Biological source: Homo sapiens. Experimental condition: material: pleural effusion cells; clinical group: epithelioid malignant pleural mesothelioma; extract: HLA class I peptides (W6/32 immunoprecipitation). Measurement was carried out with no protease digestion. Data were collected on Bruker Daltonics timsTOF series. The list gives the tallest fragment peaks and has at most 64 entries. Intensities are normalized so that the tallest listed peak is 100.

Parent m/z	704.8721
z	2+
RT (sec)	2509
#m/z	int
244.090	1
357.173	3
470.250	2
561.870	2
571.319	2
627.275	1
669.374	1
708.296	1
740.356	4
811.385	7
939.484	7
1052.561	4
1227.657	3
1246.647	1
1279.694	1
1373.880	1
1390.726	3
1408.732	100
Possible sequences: {"[+42.0106]-SGGLLKALRSDSY": "99%"}
Modifications: acetylation on the N-terminus
Chemical formula: C61H101N17O21
Calculated mass: 1407.7358 Da
Precursor error: -4.4 ppm
Intensity explained: 93%
Protein: Nuclear cap-binding protein subunit 2 (NCBP2, P52298)
Protein's organism: Homo sapiens
Measured neutral mass: 1407.730 Da
Fragment annotation: 244.090 [b3], 357.173 [b4], 470.250 [b5], 627.275 [y5], 669.374 [b7], 740.356 [y6], 811.385 [y7], 939.484 [y8], 1052.561 [y9], 1227.657 [b12], 1279.694 [y12], 1408.732 [prec]